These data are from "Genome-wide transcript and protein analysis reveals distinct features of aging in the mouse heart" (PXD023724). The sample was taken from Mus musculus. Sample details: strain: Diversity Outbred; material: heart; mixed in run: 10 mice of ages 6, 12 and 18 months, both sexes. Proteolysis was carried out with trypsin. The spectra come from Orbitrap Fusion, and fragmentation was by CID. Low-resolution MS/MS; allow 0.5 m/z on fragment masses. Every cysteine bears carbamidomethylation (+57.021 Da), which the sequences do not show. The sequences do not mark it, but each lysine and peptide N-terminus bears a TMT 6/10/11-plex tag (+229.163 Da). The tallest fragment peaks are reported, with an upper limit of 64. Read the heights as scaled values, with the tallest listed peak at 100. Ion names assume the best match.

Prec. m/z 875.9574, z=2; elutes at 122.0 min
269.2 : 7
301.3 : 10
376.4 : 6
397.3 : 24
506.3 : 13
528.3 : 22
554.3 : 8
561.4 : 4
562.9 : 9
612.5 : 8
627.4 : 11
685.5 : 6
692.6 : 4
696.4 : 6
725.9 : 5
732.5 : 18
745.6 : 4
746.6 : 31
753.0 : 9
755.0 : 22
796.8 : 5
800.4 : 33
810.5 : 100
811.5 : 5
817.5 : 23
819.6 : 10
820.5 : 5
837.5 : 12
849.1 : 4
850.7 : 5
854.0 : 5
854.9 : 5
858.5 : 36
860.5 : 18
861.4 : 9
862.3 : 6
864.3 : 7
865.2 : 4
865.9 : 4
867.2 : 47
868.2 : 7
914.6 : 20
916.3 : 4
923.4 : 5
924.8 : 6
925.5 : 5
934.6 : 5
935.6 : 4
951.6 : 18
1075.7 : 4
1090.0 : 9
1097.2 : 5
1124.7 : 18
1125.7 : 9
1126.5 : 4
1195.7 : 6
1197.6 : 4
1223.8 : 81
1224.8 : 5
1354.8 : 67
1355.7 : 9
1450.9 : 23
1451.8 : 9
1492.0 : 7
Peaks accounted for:
397.3: y3
528.3: y4
627.4: y5
837.5: y7
951.6: y8
1197.6: y10
1450.9: y13
725.9: y13 2+
301.3: b1
554.3: b4
685.5: b5
800.4: b6
914.6: b7
1124.7: b9
1223.8: b10
1354.8: b11
1492.0: b12
746.6: b12 2+
810.5: b13 2+
934.6: y8-NH3
1195.7: a10
867.2: parent-H2O 2+
935.6: y8-NH3 isotope
1125.7: b9 isotope
1224.8: b10 isotope
1355.7: b11 isotope
1451.8: y13 isotope
Top hit: APGVMDNPLVMHQL
Match confidence: almost certain, 99%
Not ruled out: none found
Chemical formula: C74[13C]4H128N19[15N]O21S2
Calculated mass: 1749.9109 Da
Precursor mass error: -6.1 ppm
Source protein: Myosin-6 (Myh6, Q02566)
Position in protein: 682-695
Protein's organism: Mus musculus
Termini: one end was not made by the enzyme
Order taken from the database: P2-V4, P8-L9